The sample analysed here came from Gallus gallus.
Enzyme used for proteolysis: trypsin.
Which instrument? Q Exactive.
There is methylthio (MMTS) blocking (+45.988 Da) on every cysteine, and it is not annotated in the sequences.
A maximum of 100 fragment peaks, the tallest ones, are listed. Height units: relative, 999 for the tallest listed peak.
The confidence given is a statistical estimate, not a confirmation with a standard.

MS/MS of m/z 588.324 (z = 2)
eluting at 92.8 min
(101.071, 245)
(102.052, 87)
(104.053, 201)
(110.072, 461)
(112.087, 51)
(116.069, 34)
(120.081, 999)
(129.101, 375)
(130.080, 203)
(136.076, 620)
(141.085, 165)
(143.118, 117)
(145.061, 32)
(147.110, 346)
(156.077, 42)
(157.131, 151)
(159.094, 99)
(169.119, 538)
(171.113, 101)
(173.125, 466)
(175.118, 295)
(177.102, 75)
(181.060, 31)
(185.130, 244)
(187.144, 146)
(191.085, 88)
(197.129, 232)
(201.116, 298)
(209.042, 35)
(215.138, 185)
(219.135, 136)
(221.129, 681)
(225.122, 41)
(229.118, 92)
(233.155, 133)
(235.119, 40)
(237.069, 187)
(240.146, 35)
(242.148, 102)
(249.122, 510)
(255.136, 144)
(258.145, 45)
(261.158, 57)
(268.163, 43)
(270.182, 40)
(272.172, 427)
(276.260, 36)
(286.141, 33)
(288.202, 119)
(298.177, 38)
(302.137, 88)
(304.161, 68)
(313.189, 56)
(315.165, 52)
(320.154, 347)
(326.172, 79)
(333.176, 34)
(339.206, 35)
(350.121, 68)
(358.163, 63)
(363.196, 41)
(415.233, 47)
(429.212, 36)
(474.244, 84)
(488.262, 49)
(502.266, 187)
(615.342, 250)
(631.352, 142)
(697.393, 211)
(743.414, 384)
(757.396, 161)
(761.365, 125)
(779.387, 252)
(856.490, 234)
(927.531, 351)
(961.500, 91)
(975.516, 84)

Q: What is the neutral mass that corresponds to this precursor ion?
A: 1174.633 Da, from (m/z − 1.00728) × 2.

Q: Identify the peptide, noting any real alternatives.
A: TFALQLTEPR
Certainty: 99%

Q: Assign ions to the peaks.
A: {"y(1)": 175.118, "y(2)": 272.172, "y(4)": 502.266, "y(5)": 615.342, "y(6)": 743.414, "y(7)": 856.490, "y(8)": 927.531, "b(2)": 249.122, "y(6)-H2O²⁺": 363.196, "b(4)-H2O": 415.233, "a(2)": 221.129, "int(ALQ)": 313.189, "Q immonium": 101.071, "R-NH3 immonium": 112.087, "F immonium": 120.081}

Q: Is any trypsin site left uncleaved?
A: None present.

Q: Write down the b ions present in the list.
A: b2.